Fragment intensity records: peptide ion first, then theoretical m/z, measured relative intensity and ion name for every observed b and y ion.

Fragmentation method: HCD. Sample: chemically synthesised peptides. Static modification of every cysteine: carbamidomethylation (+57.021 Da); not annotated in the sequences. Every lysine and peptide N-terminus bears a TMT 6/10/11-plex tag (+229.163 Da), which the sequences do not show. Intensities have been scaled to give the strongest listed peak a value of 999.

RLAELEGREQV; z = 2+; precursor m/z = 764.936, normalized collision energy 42
246.14 110 y_2
386.27 619 b_1
406.76 90 b_5(2+)
471.28 420 b_6(2+)
499.80 110 b_7(2+)
570.39 150 b_3
577.85 509 b_8(2+)
588.31 999 y_5
642.37 450 b_9(2+)
699.44 629 b_4
706.40 300 b_10(2+)
717.35 100 y_6
812.52 150 b_5
830.44 370 y_7
941.56 480 b_6
959.48 90 y_8
998.58 230 b_7
1030.52 370 y_9
1143.60 509 y_10
1283.73 100 b_9

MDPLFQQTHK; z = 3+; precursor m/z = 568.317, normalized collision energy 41
257.17 180 y_2(2+)
307.69 20 y_3(2+)
361.21 140 b_1
376.28 579 y_1
476.24 999 b_2
513.33 360 y_2
573.29 400 b_3
614.38 180 y_3
686.37 579 b_4
742.44 50 y_4
833.44 150 b_5
870.50 20 y_5
961.50 60 b_6
1017.57 20 y_6
1089.56 10 b_7

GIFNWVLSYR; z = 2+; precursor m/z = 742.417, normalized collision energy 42
175.12 709 y_1
287.19 500 b_1
338.18 100 y_2
400.28 310 b_2
425.21 100 y_3
538.30 140 y_4
547.34 230 b_3
637.37 110 y_5
661.39 999 b_4
823.45 190 y_6
847.47 579 b_5
937.49 80 y_7
946.53 250 b_6
1084.56 170 y_8

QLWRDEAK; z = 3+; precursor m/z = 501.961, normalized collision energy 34
358.23 366 b_1
376.28 689 y_1
407.25 408 b_4(2+)
424.25 84 y_5(2+)
447.31 915 y_2
464.76 999 b_5(2+)
471.31 774 b_2
517.29 169 y_6(2+)
529.29 436 b_6(2+)
564.80 98 b_7(2+)
576.36 633 y_3
657.39 267 b_3
691.38 436 y_4